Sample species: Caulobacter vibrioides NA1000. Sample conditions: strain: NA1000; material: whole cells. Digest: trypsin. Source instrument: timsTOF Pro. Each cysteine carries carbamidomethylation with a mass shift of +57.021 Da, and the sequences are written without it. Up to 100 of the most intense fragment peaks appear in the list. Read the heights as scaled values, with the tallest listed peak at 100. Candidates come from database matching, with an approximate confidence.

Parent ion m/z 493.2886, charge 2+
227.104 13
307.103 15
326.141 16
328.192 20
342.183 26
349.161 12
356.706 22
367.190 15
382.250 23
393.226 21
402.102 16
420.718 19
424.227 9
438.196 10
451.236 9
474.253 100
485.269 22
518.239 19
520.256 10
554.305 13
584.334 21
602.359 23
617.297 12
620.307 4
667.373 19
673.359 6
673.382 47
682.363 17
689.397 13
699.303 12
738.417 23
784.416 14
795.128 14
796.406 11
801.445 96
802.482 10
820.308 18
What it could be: {"ALQAKPETK": 0.99}
Mods: none
Formula: C43H76N12O14
Theoretical neutral mass: 984.5604 Da
Bond coverage: 5 of 8
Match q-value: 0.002
Protein match: Esterase lipase family protein FzeB (fzeB, A0A0H3CDE1)
Residues: 129-137
Taxon: Caulobacter vibrioides
Observed mass: 984.563 Da
Specificity: one end was not made by the enzyme
Order taken from the database: A1-L2, P6-E7, T8-K9
Peak identities:
227.104: int(PE)
328.192: y6-H2O 2+
474.253: y4
584.334: y5-H2O
602.359: y5
673.382: y6
738.417: b7
784.416: y7-NH3
801.445: y7